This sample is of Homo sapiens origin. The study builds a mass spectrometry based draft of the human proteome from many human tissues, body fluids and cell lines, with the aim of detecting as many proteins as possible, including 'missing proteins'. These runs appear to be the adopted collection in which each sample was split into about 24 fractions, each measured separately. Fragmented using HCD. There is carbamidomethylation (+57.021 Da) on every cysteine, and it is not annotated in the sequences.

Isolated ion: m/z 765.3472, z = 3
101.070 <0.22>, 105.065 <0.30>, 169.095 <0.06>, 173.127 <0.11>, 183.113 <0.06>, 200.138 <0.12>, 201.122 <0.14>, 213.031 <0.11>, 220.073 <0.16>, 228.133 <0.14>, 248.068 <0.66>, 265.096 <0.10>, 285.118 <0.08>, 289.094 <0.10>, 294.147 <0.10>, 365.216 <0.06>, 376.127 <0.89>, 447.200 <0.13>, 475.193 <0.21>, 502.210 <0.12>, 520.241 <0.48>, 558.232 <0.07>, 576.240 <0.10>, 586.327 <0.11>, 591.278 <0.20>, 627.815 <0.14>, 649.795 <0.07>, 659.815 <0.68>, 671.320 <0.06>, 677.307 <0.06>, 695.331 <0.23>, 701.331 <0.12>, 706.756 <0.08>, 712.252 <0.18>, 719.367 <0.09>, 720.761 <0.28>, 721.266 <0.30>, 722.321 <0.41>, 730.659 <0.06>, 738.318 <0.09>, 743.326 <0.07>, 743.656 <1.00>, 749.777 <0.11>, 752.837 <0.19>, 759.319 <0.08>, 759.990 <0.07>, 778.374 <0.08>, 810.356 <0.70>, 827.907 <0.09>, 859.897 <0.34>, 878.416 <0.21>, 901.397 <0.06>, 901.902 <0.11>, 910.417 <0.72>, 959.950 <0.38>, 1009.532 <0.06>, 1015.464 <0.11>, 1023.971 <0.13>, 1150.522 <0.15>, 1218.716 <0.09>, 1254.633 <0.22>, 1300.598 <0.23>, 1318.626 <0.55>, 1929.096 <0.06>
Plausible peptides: {"SCQVTVDDAPASENTKAPEM[Oxidation]K": "very strong"}
Calculated mass: 2293.0202 Da
Precursor mass error: -0.2 ppm
Bonds covered: 13 of 20
Species: Homo sapiens
Observed mass: 2293.020 Da
Order not shown by the fragments: S1-C2, P10-A11, S12-T15, P18-E19, M20-K21
Ion assignments:
101.070 <0.22> "immonium Q", 105.065 <0.30> "?", 169.095 <0.06> "internal-AP", 173.127 <0.11> "internal-VT-CO", 183.113 <0.06> "internal-VT-H2O", 200.138 <0.12> "internal-KA", 201.122 <0.14> "internal-VT", 213.031 <0.11> "?", 220.073 <0.16> "a2", 228.133 <0.14> "internal-QV", 248.068 <0.66> "b2", 265.096 <0.10> "?", 285.118 <0.08> "?", 289.094 <0.10> "internal-CQ", 294.147 <0.10> "y2", 365.216 <0.06> "?", 376.127 <0.89> "b3", 447.200 <0.13> "a4", 475.193 <0.21> "b4", 502.210 <0.12> "?", 520.241 <0.48> "y4", 558.232 <0.07> "b5-H2O", 576.240 <0.10> "b5", 586.327 <0.11> "?", 591.278 <0.20> "y5", 627.815 <0.14> "y12-CH4SO^2", 649.795 <0.07> "?", 659.815 <0.68> "y12^2", 671.320 <0.06> "?", 677.307 <0.06> "?", 695.331 <0.23> "y13^2", 701.331 <0.12> "?", 706.756 <0.08> "?", 712.252 <0.18> "?", 719.367 <0.09> "y6", 720.761 <0.28> "?", 721.266 <0.30> "?", 722.321 <0.41> "?", 730.659 <0.06> "?", 738.318 <0.09> "?", 743.326 <0.07> "?", 743.656 <1.00> "?", 749.777 <0.11> "?", 752.837 <0.19> "y14^2", 759.319 <0.08> "?", 759.990 <0.07> "?", 778.374 <0.08> "?", 810.356 <0.70> "y15^2", 827.907 <0.09> "?", 859.897 <0.34> "y16^2", 878.416 <0.21> "y17-CH4SO^2", 901.397 <0.06> "y17-H2O^2", 901.902 <0.11> "y17-NH3^2", 910.417 <0.72> "y17^2", 959.950 <0.38> "y18^2", 1009.532 <0.06> "?", 1015.464 <0.11> "y19-NH3^2", 1023.971 <0.13> "y19^2", 1150.522 <0.15> "y10", 1218.716 <0.09> "?", 1254.633 <0.22> "?", 1300.598 <0.23> "y12-H2O", 1318.626 <0.55> "y12", 1929.096 <0.06> "?"